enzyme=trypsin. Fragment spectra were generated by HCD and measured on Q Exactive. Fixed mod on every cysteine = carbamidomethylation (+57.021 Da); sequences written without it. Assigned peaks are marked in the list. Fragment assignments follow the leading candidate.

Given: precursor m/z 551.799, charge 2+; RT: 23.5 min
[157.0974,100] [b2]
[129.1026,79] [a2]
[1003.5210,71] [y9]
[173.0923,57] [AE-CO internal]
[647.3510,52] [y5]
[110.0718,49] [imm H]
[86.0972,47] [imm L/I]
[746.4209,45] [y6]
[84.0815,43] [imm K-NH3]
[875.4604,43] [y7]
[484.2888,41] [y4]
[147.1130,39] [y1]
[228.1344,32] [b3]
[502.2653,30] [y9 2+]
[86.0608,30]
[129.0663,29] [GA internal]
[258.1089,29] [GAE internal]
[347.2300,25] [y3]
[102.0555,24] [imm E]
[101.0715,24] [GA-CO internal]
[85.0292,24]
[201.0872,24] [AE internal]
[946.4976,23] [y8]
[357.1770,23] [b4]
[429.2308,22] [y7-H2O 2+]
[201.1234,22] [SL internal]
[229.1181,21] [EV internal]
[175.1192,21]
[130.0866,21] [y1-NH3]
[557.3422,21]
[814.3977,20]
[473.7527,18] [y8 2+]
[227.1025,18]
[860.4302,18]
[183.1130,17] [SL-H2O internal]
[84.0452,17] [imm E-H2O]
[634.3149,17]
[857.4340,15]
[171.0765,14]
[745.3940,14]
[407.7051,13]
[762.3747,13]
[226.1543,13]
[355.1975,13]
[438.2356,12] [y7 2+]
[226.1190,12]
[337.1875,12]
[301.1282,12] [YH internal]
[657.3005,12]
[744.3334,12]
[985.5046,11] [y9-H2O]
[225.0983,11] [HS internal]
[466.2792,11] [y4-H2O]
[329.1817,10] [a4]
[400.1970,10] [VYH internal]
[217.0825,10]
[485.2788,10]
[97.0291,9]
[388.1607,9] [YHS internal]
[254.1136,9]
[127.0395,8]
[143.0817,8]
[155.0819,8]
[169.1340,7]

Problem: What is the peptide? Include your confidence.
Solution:
* VGAEVYHSLK (0.99)